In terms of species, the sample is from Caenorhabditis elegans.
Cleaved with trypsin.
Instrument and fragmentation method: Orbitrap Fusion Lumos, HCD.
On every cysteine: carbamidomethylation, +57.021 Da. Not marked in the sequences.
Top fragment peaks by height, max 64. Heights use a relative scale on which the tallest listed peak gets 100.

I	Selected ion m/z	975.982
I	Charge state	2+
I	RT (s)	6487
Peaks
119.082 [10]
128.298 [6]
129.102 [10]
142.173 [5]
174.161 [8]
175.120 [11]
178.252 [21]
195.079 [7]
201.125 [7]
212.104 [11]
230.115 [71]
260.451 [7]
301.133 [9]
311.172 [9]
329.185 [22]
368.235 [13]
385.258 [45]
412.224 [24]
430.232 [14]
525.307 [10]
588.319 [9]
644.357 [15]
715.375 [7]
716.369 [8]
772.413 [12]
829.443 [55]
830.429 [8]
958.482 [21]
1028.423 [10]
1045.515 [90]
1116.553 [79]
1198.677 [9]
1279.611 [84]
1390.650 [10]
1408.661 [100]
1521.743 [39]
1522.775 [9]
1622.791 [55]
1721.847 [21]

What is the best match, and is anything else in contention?
TQVTIEYASEGGACVPLR
Estimated confidence: 0.99

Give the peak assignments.
y(1)	175.120
internal-VT	201.125
b(2)-H2O	212.104
b(2)	230.115
b(3)-H2O	311.172
b(3)	329.185
y(3)-NH3	368.235
y(3)	385.258
b(4)-H2O	412.224
b(4)	430.232
b(5)-H2O	525.307
y(5)	644.357
y(7)	772.413
y(8)	829.443
y(9)	958.482
y(10)	1045.515
y(11)	1116.553
y(12)	1279.611
y(13)-H2O	1390.650
y(13)	1408.661
y(14)	1521.743
y(15)	1622.791
y(16)	1721.847

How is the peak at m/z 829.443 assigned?
m/z: 829.443 | Ion: y(8) | Description: the last 8 residues (GGACVPLR), charge 1+

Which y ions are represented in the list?
y1, y3, y5, y7, y8, y9, y10, y11, y12, y13, y14, y15 and y16.